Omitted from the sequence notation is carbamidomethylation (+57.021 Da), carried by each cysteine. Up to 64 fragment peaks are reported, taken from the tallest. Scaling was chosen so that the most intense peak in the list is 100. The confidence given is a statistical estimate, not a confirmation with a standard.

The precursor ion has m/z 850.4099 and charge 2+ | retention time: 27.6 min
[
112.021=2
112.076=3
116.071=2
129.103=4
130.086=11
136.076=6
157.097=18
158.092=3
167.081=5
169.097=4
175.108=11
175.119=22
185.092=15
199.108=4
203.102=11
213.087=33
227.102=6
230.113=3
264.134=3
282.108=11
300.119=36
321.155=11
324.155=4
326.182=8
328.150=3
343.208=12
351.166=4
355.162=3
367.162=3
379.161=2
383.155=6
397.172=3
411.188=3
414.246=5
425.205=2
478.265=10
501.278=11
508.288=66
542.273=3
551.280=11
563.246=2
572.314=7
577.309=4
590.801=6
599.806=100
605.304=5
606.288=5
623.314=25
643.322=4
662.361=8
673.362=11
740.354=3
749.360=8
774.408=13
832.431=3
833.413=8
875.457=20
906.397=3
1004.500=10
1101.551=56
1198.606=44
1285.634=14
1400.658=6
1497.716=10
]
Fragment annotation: 175.12 = y1 +R, 343.21 = y3 +PA, 414.25 = y4 +A, 501.28 = y5 +S, 572.31 = y6 +A, 673.36 = y7 +T, 774.41 = y8 +T, 875.46 = y9 +T, 1004.50 = y10 +E, 1101.55 = y11 +P, 551.28 = y11^2, 1198.61 = y12 +P, 599.81 = y12^2, 1285.63 = y13 +S, 643.32 = y13^2, 1400.66 = y14 +D, 1497.72 = y15 +P, 749.36 = y15^2, 203.10 = b2 +TT, 158.09 = y1-NH3, 326.18 = y3-NH3, 542.27 = y11-H2O^2, 590.80 = y12-H2O^2, 740.35 = y15-H2O^2, 185.09 = b2-H2O, 397.17 = b4-H2O, 175.11 = a2, 169.10 = int AP, 199.11 = int TP, 213.09 = int PD, 227.10 = int PE, 230.11 = int ASA, 282.11 = int PDS-H2O, 300.12 = int PDS, 324.16 = int PPE, 328.15 = int PET, 411.19 = int SPPE, 425.21 = int PPET
Ranked matches:
#1 TTPDSPPETTTASAPAR: 0.99
Elemental formula: C70H114N20O29
Calculated mass: 1698.8061 Da
Precursor error: -0.5 ppm
Share of listed intensity explained: 71%
Backbone bonds with an ion: 14 of 16
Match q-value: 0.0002
From protein: DUF3285 domain-containing protein (Synpcc7942_0403, Q31R84)
Precursor neutral mass: 1698.805 Da
Residues whose order the peaks leave open: P15-A16

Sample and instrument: Sample source (organism): Synechococcus elongatus PCC 7942 = FACHB-805. The sample: strain: PCC 7942; material: isolated thylakoid membranes; genotype: wild type; medium: BG11; treatment: growth light (40 µmol photons m-2 s-1); time: 14 days. Proteolysis was carried out with trypsin. For these measurements the instrument was Q Exactive.